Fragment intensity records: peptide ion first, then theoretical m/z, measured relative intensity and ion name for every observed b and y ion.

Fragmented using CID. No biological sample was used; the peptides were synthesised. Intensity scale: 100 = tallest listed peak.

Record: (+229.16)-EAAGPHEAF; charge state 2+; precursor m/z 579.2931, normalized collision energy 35
396.714;31.0 b6^2,
430.250;1.0 b2,
461.235;100.0 b7^2,
496.754;100.0 b8^2,
501.287;3.0 b3,
558.308;7.0 b4,
600.278;1.0 y5,
655.361;3.0 b5,
657.299;1.0 y6,
792.420;5.0 b6

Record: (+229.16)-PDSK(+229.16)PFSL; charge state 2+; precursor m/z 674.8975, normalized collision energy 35
442.250;100.0 b2,
443.774;47.0 b4^2,
463.255;5.0 y4,
492.300;4.0 b5^2,
529.282;6.0 b3,
565.834;35.0 b6^2,
609.350;53.0 b7^2,
820.513;7.0 y5,
886.540;11.0 b4,
907.545;87.0 y6,
1022.572;4.0 y7

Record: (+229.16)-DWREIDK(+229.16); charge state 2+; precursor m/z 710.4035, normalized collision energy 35
345.197;3.0 b1,
367.218;1.0 y4^2,
376.276;25.0 y1,
491.303;1.0 y2,
522.769;4.0 b6^2,
531.276;1.0 b2,
538.309;100.0 y6^2,
604.387;2.0 y3,
687.378;2.0 b3,
733.429;2.0 y4,
816.420;1.0 b4,
1044.531;23.0 b6,
1075.610;3.0 y6

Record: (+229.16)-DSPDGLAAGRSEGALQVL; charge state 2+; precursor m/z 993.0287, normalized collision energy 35
345.197;18.0 b1,
432.229;8.0 b2,
529.282;1.0 b3,
585.309;3.0 b10^2,
628.825;1.0 b11^2,
644.309;69.0 b4,
693.347;9.0 b12^2,
701.330;4.0 b5,
721.857;3.0 b13^2,
757.376;7.0 b14^2,
814.414;27.0 b6,
877.947;100.0 b16^2,
885.452;11.0 b7,
927.481;53.0 b17^2,
956.489;10.0 b8,
972.547;2.0 y9,
1013.510;3.0 b9,
1029.569;7.0 y10,
1100.606;7.0 y11,
1169.611;3.0 b10,
1171.643;10.0 y12,
1284.727;2.0 y13,
1341.749;77.0 y14,
1385.686;3.0 b12,
1456.775;2.0 y15,
1513.744;2.0 b14,
1553.828;10.0 y16,
1626.828;3.0 b15,
1640.860;20.0 y17,
1754.887;1.0 b16

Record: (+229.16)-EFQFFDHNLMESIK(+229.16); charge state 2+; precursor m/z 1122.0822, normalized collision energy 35
359.213;5.0 b1,
376.276;13.0 y1,
489.360;4.0 y2,
506.281;8.0 b2,
576.392;19.0 y3,
590.785;2.0 b7^2,
634.340;16.0 b3,
647.806;6.0 b8^2,
704.348;6.0 b9^2,
705.434;9.0 y4,
731.882;1.0 y10^2,
769.869;1.0 b10^2,
781.408;14.0 b4,
805.416;1.0 y11^2,
834.390;1.0 b11^2,
836.475;14.0 y5,
869.445;6.0 y12^2,
877.906;2.0 b12^2,
928.477;14.0 b5,
934.448;2.0 b13^2,
942.979;15.0 y13^2,
949.559;9.0 y6,
1043.504;100.0 b6,
1063.602;23.0 y7,
1180.562;9.0 b7,
1200.661;68.0 y8,
1294.605;7.0 b8,
1315.688;10.0 y9,
1407.689;6.0 b9,
1462.756;11.0 y10,
1538.730;7.0 b10,
1609.825;10.0 y11,
1667.773;9.0 b11,
1737.883;5.0 y12,
1867.889;4.0 b13,
1884.952;4.0 y13

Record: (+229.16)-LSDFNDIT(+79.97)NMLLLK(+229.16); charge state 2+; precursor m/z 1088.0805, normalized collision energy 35
343.254;16.2 b1,
376.276;100.0 y1,
430.286;5.4 b2,
489.360;40.5 y2,
545.313;43.2 b3,
571.316;13.5 y7^2,
602.444;35.1 y3,
627.858;10.8 y8^2,
685.372;13.5 y9^2,
692.382;21.6 b4,
715.528;51.3 y4,
742.393;16.2 y10^2,
806.425;27.0 b5,
815.927;51.3 y11^2,
846.568;54.0 y5,
873.441;16.2 y12^2,
916.957;40.5 y13^2,
921.452;94.6 b6,
960.611;100.0 y6,
1034.536;73.0 b7,
1141.625;21.6 y7,
1215.550;13.5 b8,
1254.709;29.7 y8,
1329.593;8.1 b9,
1369.736;10.8 y9,
1460.633;16.2 b10,
1483.779;2.7 y10,
1573.717;24.3 b11,
1630.848;18.9 y11,
1686.801;10.8 b12,
1799.885;21.6 b13,
1832.907;13.5 y13

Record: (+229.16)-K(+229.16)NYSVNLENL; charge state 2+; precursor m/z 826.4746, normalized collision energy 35
525.821;11.0 b5^2,
582.843;42.0 b6^2,
587.428;5.0 b1,
639.385;30.0 b7^2,
701.383;2.0 y6,
703.906;87.0 b8^2,
760.927;100.0 b9^2,
864.534;5.0 b3,
951.478;4.0 y8,
1050.635;9.0 b5,
1164.678;5.0 b6,
1277.762;4.0 b7,
1406.804;3.0 b8

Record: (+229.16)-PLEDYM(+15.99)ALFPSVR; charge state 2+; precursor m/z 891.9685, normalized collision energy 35
458.272;22.2 y4,
569.350;11.1 b3,
605.341;11.1 y5,
684.377;55.6 b4,
718.425;11.1 y6,
847.440;100.0 b5,
1099.560;22.2 y9,
1178.596;11.1 b8,
1325.665;22.2 b9

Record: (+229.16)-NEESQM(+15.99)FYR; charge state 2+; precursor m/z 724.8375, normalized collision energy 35
316.647;6.6 y4^2,
338.182;7.9 y2,
344.213;25.0 b1,
473.256;63.1 b2,
485.251;15.8 y3,
602.298;100.0 b3,
632.286;5.3 y4,
689.330;10.5 b4,
760.345;5.3 y5,
817.389;26.3 b5,
847.377;63.1 y6,
964.424;31.6 b6,
976.419;39.5 y7,
1105.462;18.4 y8,
1111.493;34.2 b7,
1274.556;26.3 b8

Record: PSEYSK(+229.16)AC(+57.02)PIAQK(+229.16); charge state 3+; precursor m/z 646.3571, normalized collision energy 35
288.189;1.0 y3^2,
314.135;4.0 b3,
344.731;2.0 y4^2,
376.276;17.0 y1,
393.258;10.0 y5^2,
461.248;5.0 b6^2,
473.273;9.0 y6^2,
477.198;7.0 b4,
496.766;10.0 b7^2,
504.334;22.0 y2,
508.792;2.0 y7^2,
564.230;7.0 b5,
575.371;45.0 y3,
576.781;39.0 b8^2,
625.308;100.0 b9^2,
681.850;17.0 b10^2,
687.421;5.0 y8^2,
688.456;10.0 y4,
717.368;17.0 b11^2,
730.937;11.0 y9^2,
781.398;9.0 b12^2,
785.508;72.0 y5,
812.468;11.0 y10^2,
876.990;5.0 y11^2,
920.506;4.0 y12^2,
921.488;5.0 b6,
945.539;7.0 y6,
992.525;7.0 b7,
1016.576;5.0 y7,
1152.556;7.0 b8

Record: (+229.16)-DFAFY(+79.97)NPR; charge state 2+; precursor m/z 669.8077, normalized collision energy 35
272.172;7.0 y2,
345.197;26.0 b1,
386.215;2.0 y3,
492.266;13.0 b2,
563.303;13.0 b3,
629.244;100.0 y4,
710.371;10.0 b4,
776.313;11.0 y5,
847.350;18.0 y6,
953.401;8.0 b5,
994.418;34.0 y7,
1067.444;23.0 b6,
1164.496;5.0 b7